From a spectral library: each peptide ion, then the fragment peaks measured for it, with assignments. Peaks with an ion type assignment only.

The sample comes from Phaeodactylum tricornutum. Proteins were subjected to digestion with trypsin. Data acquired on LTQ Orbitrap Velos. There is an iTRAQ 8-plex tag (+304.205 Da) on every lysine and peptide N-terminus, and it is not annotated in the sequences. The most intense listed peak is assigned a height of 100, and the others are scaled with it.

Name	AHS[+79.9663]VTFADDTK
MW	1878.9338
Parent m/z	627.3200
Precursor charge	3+
# mz,int [%],label
291.668,14,b3-H3PO4++
340.657,15,b3++
341.201,34,b4-H3PO4++
391.721,11,y4++
431.708,100,b5-H2O++
440.713,14,b5++
451.313,55,y1+
465.254,15,b6-H3PO4++
500.776,11,y6++
505.239,18,b6-H2O++
514.241,15,b6++
549.764,15,b7++
552.362,24,y2+
558.292,18,b8-H3PO4++
594.657,97,prec-H3PO4+++
607.273,17,b8++
621.310,27,prec-H2O+++
664.784,19,b9++
667.383,26,y3+
681.395,11,b4-H3PO4+
715.307,13,b10++
782.423,50,y4+
853.448,42,y5+
1000.525,28,y6+
1101.576,17,y7+
//
Match probability: 99%